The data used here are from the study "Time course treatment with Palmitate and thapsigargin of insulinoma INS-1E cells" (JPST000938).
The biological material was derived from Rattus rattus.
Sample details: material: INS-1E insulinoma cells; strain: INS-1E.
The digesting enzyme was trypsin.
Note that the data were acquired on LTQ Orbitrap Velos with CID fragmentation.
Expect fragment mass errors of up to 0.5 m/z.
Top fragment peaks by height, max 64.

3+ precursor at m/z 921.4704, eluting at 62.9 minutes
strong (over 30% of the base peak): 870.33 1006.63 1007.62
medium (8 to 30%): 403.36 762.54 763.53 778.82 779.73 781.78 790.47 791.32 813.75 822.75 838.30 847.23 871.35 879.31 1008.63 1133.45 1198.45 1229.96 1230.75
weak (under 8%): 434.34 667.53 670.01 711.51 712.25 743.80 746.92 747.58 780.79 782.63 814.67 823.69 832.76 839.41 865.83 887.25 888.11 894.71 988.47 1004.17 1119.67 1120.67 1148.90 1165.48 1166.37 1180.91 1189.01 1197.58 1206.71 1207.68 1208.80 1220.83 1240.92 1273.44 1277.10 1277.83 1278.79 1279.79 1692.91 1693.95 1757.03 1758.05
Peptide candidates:
- (itraq8)-EYLERELTM(ox)ASLPFPFDVER, 0.99
Modified residues: an iTRAQ 8-plex tag on the N-terminus and oxidation on M9
Molecular formula: C118[13C]7H192N29[15N]O38S
Calculated mass: 2761.3940 Da
Precursor error: -1.7 ppm
Cleavages seen: 9 of 19
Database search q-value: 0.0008
Neutral mass: 2761.389 Da
Residues the ladder does not order: Y2-T8, P13-F14, P15-D17, E19-R20
Annotated peaks: y3+ at 403.36, b1+ at 434.34, b8++ at 670.01, y6+ at 762.54, b10++ at 778.82, b11-H2O++ at 813.75, b11++ at 822.75, b12-H2O++ at 870.33, b12++ at 879.31, y8+ at 1006.63, y8+ M+1 at 1007.62, y9+ at 1119.67, y9+ M+1 at 1120.67, y19++ at 1165.48, b17++ at 1180.91, y10+ at 1206.71, y10+ M+1 at 1207.68, b7-NH3+ at 1220.83, b18++ at 1229.96, y11+ at 1277.83, y11+ M+1 at 1278.79, b12+ at 1757.03, b12+ M+1 at 1758.05